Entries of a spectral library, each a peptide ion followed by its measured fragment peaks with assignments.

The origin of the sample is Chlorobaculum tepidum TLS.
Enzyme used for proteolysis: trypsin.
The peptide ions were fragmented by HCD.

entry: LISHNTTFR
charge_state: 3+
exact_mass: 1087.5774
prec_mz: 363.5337
mass_to_charge: [192.588, 195.087, 197.103, 197.128, 199.180, 208.071, 218.586, 219.496, 221.127, 225.098, 232.071, 234.124, 240.134, 246.156, 249.123, 251.046, 305.160, 322.188, 338.182, 361.183, 381.177, 388.198, 414.022, 423.235, 480.448, 524.281, 620.312, 638.326, 809.923, 827.316]
int: [825, 1096, 2510, 995, 2043, 2515, 862, 925, 981, 5786, 935, 1097, 1344, 1261, 1014, 7803, 1448, 1293, 1040, 2053, 930, 1498, 897, 1109, 933, 2177, 1437, 10000, 974, 1143]
ann: [null, null, null, null, "a2", null, null, null, null, null, null, null, null, null, null, null, "y2-NH3", "y2", "internal ISH", null, null, "y6++", null, "y3", null, "y4", "y5-H2O", "y5", null, null]
Probability: 99%

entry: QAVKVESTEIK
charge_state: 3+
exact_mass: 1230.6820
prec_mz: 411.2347
mass_to_charge: [182.092, 183.076, 183.149, 195.112, 199.435, 201.123, 213.086, 213.123, 215.139, 224.680, 228.171, 229.119, 231.097, 234.231, 240.669, 242.186, 245.660, 247.848, 247.953, 254.150, 260.197, 260.786, 264.100, 274.188, 281.161, 298.188, 300.120, 304.073, 318.130, 360.612, 363.233, 366.399, 371.229, 389.238, 429.162, 433.036, 436.261, 458.263, 467.268, 490.286, 491.297, 509.308, 520.286, 527.357, 543.316, 543.382, 546.301, 551.266, 577.320, 610.076, 632.158, 638.355, 688.350, 706.362, 805.430, 999.444]
int: [6323, 1760, 2546, 2007, 1320, 3335, 1434, 1873, 1385, 1194, 3962, 1544, 2825, 1217, 1868, 2428, 2029, 1373, 1370, 2177, 10000, 1331, 1516, 1315, 3811, 1923, 4624, 1407, 2952, 1517, 1366, 1272, 2852, 2681, 2002, 1559, 1975, 1776, 1620, 3975, 2273, 5552, 1815, 1499, 1730, 1333, 1625, 1743, 6226, 1566, 1539, 1862, 3948, 6836, 5317, 1489]
ann: ["b2-H2O", "b2-NH3", null, null, null, "internal VE-CO", "internal TE-H2O", null, null, null, "internal VK", "internal VE", "internal TE", null, null, "y2-H2O", null, null, null, null, "y2", null, null, null, "b3-H2O", null, "internal EST-H2O", null, "internal EST", null, null, null, "y3-H2O", "y3", null, null, null, "y8-H2O++", "y8++", "y4", null, "b5-NH3", null, null, "y10-H2O++", null, null, null, "y5", null, null, "b6-NH3", "y6-H2O", "y6", "y7", null]
Probability: 99%

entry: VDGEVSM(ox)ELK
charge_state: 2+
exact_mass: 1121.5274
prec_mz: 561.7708
mass_to_charge: [183.112, 187.071, 187.107, 201.123, 212.139, 213.123, 215.102, 230.150, 235.074, 240.134, 258.145, 260.197, 272.123, 274.187, 302.098, 311.208, 329.218, 339.202, 341.183, 355.161, 364.117, 371.229, 373.172, 383.155, 383.182, 389.240, 401.166, 402.245, 420.715, 442.234, 453.215, 474.233, 477.199, 493.740, 502.745, 517.272, 529.298, 536.274, 552.278, 559.308, 600.310, 623.307, 658.376, 664.308, 701.357, 722.375, 765.355, 800.425, 844.440, 851.414, 864.423, 901.478, 908.438, 940.490, 941.460, 958.493, 959.473, 965.473, 1001.706, 1001.838, 1005.463, 1006.448, 1022.492, 1023.469]
int: [704, 827, 3826, 821, 1945, 613, 3811, 558, 460, 3967, 2089, 1014, 1332, 725, 1544, 2849, 495, 812, 484, 1131, 958, 545, 456, 680, 1036, 658, 1237, 1660, 441, 766, 431, 1909, 409, 444, 1431, 2583, 610, 835, 793, 1749, 1306, 4971, 1851, 2303, 6787, 3518, 10000, 2065, 4570, 765, 2151, 754, 5933, 449, 455, 2015, 3657, 547, 609, 441, 876, 486, 1465, 6377]
ann: [null, null, "a2", null, null, null, "b2", null, null, null, null, "y2", "b3", null, "internal DGE", null, null, null, null, null, "internal SM(ox)E", "y3-H2O", "a4", "b4-H2O", null, "y3", "b4", null, null, null, null, null, "internal SM(ox)EL", null, null, null, null, "y4", null, "y5-CH4SO", null, "y5", "y6-CH4SO", null, null, "y6", null, null, "y8-CH4SO", "y7", null, null, "y8", null, null, null, "y9-CH4SO", null, null, null, "y9-H2O", "y9-NH3", null, "y9"]
Probability: 99%